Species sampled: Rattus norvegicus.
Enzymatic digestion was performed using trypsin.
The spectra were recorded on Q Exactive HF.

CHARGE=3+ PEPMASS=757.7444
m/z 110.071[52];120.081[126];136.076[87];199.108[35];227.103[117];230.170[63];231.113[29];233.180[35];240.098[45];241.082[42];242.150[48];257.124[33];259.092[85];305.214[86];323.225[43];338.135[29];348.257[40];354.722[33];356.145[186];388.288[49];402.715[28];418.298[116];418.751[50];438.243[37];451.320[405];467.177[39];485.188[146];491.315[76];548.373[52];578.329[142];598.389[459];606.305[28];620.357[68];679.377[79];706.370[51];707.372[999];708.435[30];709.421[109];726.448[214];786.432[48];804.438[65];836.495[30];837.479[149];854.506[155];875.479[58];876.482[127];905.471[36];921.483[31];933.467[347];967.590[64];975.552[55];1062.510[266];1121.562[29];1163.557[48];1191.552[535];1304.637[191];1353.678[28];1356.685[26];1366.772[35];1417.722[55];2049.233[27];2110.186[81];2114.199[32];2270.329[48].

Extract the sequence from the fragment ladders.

Precursor m/z 757.7444, charge 3+, neutral mass 2270.211 Da.

y-ion series, C-terminus onward, starting at 19.018 (water plus a proton):
y1 451.320: +432.302 = K(+304.21)
y2 598.389: +147.069 = F
y3 726.448: +128.059 = Q
y4 854.506: +128.058 = Q
y5 967.590: +113.084 = L/I
From the last y ion up to MH+: 1303.63 = a gap, not read here

Starting from a proton (1.007), the b series reads from the N-terminus:
b1 418.298: +417.291 = L/I with the terminal +304.21
b2 578.329: +160.031 = C(+57.02)
b3 707.372: +129.043 = E
b5 933.467: +226.095 = a gap consistent with E + P
b6 1062.510: +129.043 = E
b7 1191.552: +129.042 = E
b8 1304.637: +113.085 = L/I
b9 1417.722: +113.085 = L/I

The steps fix [TMTpro]-LC[Carbamidomethyl]E[gap 226.095]EELLQQFK[TMTpro], where a mass stands for residues that they leave open. Read L as L or I.

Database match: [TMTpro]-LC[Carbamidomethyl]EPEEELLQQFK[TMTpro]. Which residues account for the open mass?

226.095: PE, 226.095 by calculation
Total: 2270.211 Da calculated, 2270.211 Da from the precursor.

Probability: 99%
Annotated peaks: [(451.320, "y1"), (598.389, "y2"), (726.448, "y3"), (854.506, "y4"), (967.590, "y5"), (418.298, "b1"), (578.329, "b2"), (707.372, "b3"), (933.467, "b5"), (1062.510, "b6"), (1191.552, "b7"), (1304.637, "b8"), (1417.722, "b9"), (708.435, "y3-H2O"), (709.421, "y3-NH3"), (836.495, "y4-H2O"), (837.479, "y4-NH3"), (679.377, "a3"), (905.471, "a5"), (1163.557, "a7"), (199.108, "internal-EP-CO"), (227.103, "internal-EP"), (241.082, "internal-EE-H2O"), (242.150, "internal-LQ"), (257.124, "internal-QQ"), (259.092, "internal-EE"), (338.135, "internal-EPE-H2O"), (356.145, "internal-EPE"), (485.188, "internal-EPEE"), (120.081, "immonium F"), (305.214, "cleaved tag")]